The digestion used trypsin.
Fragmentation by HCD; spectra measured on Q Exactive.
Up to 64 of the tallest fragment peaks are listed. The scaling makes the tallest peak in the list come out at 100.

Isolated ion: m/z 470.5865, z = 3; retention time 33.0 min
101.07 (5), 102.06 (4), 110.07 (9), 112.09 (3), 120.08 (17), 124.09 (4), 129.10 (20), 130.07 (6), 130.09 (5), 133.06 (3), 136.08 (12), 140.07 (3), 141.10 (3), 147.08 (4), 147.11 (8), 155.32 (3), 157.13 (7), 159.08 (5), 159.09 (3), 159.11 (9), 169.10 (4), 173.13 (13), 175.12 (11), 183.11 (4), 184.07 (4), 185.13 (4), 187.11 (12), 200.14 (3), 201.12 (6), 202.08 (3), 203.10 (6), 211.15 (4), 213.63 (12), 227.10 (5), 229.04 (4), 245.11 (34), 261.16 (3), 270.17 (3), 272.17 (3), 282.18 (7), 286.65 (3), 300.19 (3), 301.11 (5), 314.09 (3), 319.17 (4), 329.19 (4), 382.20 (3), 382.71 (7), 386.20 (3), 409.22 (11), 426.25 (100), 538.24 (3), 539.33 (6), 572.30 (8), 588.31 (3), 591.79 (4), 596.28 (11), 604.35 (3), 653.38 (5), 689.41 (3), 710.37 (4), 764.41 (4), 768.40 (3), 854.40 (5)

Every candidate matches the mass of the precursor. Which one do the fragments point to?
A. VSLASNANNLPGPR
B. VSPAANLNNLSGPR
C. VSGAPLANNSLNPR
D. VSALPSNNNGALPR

The answer is A.

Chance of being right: 99%
Peak labels: 112.09: imm. R-NH3; 157.13: internal LA-CO; 159.08: internal AS; 159.11: a2; 169.10: b2-H2O; 173.13: internal SL-CO; 175.12: y1; 183.11: internal SL-H2O; 184.07: internal SN-H2O; 185.13: internal LA; 187.11: b2; 201.12: internal SL; 202.08: internal SN; 211.15: internal LP; 213.63: y4(2+); 270.17: y5(2+); 272.17: y2; 282.18: b3-H2O; 300.19: b3; 329.19: y3; 386.20: internal LASN; 409.22: y4-NH3; 426.25: y4; 539.33: y5; 572.30: b6; 653.38: y6; 854.40: b9-NH3